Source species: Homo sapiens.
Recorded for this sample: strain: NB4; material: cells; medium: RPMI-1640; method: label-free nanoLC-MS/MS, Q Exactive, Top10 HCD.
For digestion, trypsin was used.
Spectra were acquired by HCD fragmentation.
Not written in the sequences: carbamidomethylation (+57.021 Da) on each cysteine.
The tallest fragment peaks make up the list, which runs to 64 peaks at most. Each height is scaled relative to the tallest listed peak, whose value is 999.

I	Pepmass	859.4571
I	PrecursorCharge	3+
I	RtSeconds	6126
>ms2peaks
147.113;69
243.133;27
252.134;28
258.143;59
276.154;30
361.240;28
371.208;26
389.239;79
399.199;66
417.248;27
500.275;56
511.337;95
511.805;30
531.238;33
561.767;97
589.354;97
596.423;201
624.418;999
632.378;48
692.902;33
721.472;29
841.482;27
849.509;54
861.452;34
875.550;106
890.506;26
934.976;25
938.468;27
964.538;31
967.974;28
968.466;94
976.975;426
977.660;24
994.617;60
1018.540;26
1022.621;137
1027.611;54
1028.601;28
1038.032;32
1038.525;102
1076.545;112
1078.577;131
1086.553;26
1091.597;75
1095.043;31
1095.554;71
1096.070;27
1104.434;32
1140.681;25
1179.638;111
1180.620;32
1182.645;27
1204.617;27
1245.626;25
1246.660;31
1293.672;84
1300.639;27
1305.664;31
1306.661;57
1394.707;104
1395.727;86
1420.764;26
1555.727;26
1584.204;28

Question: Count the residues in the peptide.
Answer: It has 22 residues.

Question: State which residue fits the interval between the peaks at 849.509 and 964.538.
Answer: The observed gap, 115.029, agrees with the residue mass of aspartate (D), 115.027.

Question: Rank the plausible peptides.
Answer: IRQIIPPGFCTNTNDFLSLLEK
Probability: 0.99

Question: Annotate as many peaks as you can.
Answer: b5 at 624.418; y17²⁺ at 976.975; a5 at 596.423; b9 at 1022.621; y9 at 1078.577; y10 at 1179.638; b8 at 875.550; y12 at 1394.707; y5 at 589.354; b4 at 511.337; y17-NH3²⁺ at 968.466; y11 at 1293.672; y3 at 389.239; y1 at 147.113; a9 at 994.617; y2-H2O at 258.143; y7 at 849.509; b18²⁺ at 1038.032; y8 at 964.538; b9²⁺ at 511.805; y2 at 276.154; b6 at 721.472; b6²⁺ at 361.240; int PPG at 252.134; y17-H2O²⁺ at 967.974; int LE at 243.133; b10 at 1182.645

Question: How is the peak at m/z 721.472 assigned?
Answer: Identity of m/z 721.472: b6 - the first 6 residues (IRQIIP), charge 1+.

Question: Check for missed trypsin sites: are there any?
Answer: Yes, 1; the enzyme did not cut after R2.

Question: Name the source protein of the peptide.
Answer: Histone acetyltransferase type B catalytic subunit (HAT1, O14929), residues 111 to 132.

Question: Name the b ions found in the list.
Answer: b4, b5, b6, b8, b9, b10 and b18.